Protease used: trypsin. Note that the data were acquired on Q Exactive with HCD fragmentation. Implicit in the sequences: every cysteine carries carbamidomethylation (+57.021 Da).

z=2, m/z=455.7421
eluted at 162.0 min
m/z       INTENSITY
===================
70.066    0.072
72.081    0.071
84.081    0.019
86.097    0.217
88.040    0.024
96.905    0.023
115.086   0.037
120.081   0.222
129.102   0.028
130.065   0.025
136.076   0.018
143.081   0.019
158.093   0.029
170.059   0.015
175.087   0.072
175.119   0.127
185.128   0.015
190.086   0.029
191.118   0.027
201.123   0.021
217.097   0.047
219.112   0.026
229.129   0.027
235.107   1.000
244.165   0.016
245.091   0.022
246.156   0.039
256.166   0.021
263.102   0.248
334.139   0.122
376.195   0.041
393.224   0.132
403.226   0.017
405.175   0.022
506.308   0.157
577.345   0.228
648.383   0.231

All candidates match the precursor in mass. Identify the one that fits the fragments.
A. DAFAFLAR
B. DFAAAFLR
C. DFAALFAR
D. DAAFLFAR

Selected: C, DFAALFAR. Matched b and y ions per candidate: 6 for A, 7 for B, 9 for C and 5 for D.

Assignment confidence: near certain
Labelled peaks:
235.107  a2
263.102  b2
648.383  y6
577.345  y5
120.081  imm. F
86.097  imm. L/I
506.308  y4
393.224  y3
175.119  y1
334.139  b3
376.195  y3-NH3
246.156  y2
115.086  internal-AA-CO
158.093  y1-NH3
191.118  internal-FA-CO
229.129  y2-NH3
219.112  internal-FA
88.040  a1
245.091  b2-H2O
405.175  b4
256.166  internal-AAL
143.081  internal-AA
185.128  internal-AL